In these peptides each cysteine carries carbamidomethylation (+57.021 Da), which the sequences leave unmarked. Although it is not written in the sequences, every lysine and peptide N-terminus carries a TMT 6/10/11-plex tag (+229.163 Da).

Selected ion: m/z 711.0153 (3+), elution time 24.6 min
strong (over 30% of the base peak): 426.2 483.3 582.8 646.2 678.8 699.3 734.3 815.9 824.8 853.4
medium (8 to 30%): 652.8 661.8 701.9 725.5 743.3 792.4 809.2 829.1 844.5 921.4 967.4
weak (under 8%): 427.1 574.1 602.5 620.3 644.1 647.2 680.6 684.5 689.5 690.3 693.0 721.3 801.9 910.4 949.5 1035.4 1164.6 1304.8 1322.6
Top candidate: GVSFTAENEGTYYGPPGR (99%)
Modified residues: only the fixed ones
Error: +0.9 ppm
Share of listed intensity explained: 77%
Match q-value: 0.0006
Source protein: Ceruloplasmin (Cp, Q61147)
Residues: 478-495
Organism: Mus musculus
Observed mass: 2130.024 Da
Peptide ends: one end was not made by the enzyme
Ion assignments: {"853.4": "b14²⁺", "426.2": "y4", "734.3": "b12-H2O²⁺", "483.3": "y5", "824.8": "b13²⁺", "646.2": "y6", "582.8": "b9²⁺", "815.9": "b13-H2O²⁺", "844.5": "b14-H2O²⁺", "661.8": "b11²⁺", "743.3": "b12²⁺", "652.8": "b11-H2O²⁺", "967.4": "y9", "809.2": "y7", "792.4": "b6", "921.4": "b7", "620.3": "b4", "1035.4": "b8", "910.4": "y8", "647.2": "y6 M+1", "1322.6": "b11", "721.3": "b5", "427.1": "y4 M+1", "1164.6": "b9"}

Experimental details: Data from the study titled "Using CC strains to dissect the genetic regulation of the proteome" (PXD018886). Species: Mus musculus. Experimental condition: material: liver; strain: Collaborative Cross inbred strains (mixed); mixed: 10 Collaborative Cross mice of both sexes plus pooled reference channel. Enzyme used for proteolysis: trypsin. Fragmentation: CID; instrument: Orbitrap Fusion Lumos. The fragment scans are low resolution (about ±0.5 m/z).